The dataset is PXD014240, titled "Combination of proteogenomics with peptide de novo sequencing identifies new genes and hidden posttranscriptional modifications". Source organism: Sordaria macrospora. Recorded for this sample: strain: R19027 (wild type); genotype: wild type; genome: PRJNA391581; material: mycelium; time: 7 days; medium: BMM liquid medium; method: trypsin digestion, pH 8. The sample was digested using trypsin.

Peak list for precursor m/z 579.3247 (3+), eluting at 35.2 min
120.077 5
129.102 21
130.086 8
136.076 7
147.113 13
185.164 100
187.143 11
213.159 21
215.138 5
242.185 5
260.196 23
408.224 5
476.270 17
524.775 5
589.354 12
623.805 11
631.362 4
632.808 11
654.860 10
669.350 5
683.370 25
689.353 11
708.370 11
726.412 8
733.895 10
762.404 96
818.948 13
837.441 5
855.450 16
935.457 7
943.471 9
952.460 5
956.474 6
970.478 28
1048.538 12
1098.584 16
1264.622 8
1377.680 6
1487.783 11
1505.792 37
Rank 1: VIGTGPLKDEHLSELK (very strong, 99%)
Mass error: +0.4 ppm | Share of listed intensity explained: 76% | Bonds covered: 13 of 15 | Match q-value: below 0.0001 | Neutral mass: 1734.952 Da | Stretches of unproven order: P6-L7, S13-E14
Peak assignments: y1-H2O at 129.102; y1-NH3 at 130.086; y1 at 147.113; a2 at 185.164; b2 at 213.159; a3 at 242.185; y2 at 260.196; y4 at 476.270; y5 at 589.354; y11^2 at 654.860; y12^2 at 683.370; y6 at 726.412; y13^2 at 733.895; y14^2 at 762.404; y15^2 at 818.948; y7-H2O at 837.441; y7 at 855.450; y8 at 970.478; y9 at 1098.584; y14-H2O at 1505.792